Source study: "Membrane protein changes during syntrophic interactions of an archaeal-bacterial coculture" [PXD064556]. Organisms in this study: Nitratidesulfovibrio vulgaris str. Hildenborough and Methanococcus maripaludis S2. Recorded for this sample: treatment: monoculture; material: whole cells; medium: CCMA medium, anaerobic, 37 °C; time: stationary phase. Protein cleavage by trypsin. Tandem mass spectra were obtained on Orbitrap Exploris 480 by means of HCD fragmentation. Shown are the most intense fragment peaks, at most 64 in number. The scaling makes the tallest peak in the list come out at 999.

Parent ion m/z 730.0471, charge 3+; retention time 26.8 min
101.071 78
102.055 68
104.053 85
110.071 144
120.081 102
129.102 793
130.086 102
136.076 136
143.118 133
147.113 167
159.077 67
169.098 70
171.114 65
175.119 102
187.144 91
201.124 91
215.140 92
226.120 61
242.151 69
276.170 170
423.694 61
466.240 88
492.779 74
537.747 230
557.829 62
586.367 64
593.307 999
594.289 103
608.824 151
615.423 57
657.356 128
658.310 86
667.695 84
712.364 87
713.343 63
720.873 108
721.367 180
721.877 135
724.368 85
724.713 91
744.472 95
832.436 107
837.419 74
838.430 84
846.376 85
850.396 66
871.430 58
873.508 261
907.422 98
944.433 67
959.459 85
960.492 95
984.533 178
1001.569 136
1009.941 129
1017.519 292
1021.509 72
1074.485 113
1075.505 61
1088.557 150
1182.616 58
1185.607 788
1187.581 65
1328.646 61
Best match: STHNKYDIDLQEELNKIK
P(correct): 0.90
Also possible: nothing close
Mods: none
Calculated mass: 2187.1172 Da
Share of listed intensity explained: 39%
Bond coverage: 8 of 17
Source protein: Uncharacterized protein (MMP0991, Q6LYK0)
Neutral mass: 2187.119 Da
Residues whose order the peaks leave open: S1-D7, L14-I17
Interpreted peaks:
101.071 78 imm. Q
102.055 68 imm. E
104.053 85 none
110.071 144 imm. H
120.081 102 none
129.102 793 y1-H2O
130.086 102 y1-NH3
136.076 136 imm. Y
143.118 133 none
147.113 167 y1
159.077 67 none
169.098 70 none
171.114 65 none
175.119 102 none
187.144 91 none
201.124 91 none
215.140 92 none
226.120 61 none
242.151 69 none
276.170 170 none
423.694 61 b7(2+)
466.240 88 none
492.779 74 y8-NH3(2+)
537.747 230 b9(2+)
557.829 62 y9(2+)
586.367 64 none
593.307 999 none
594.289 103 b10(2+)
608.824 151 none
615.423 57 y5
657.356 128 none
658.310 86 b11(2+)
667.695 84 none
712.364 87 none
713.343 63 b6-H2O
720.873 108 y12-NH3(2+)
721.367 180 none
721.877 135 none
724.368 85 precursor-NH3(3+)
724.713 91 none
744.472 95 y6
832.436 107 none
837.419 74 none
838.430 84 none
846.376 85 b7
850.396 66 none
871.430 58 none
873.508 261 y7
907.422 98 none
944.433 67 none
959.459 85 b8
960.492 95 none
984.533 178 y8-NH3
1001.569 136 y8
1009.941 129 none
1017.519 292 none
1021.509 72 b17(2+)
1074.485 113 b9
1075.505 61 none
1088.557 150 none
1182.616 58 none
1185.607 788 none
1187.581 65 b10
1328.646 61 none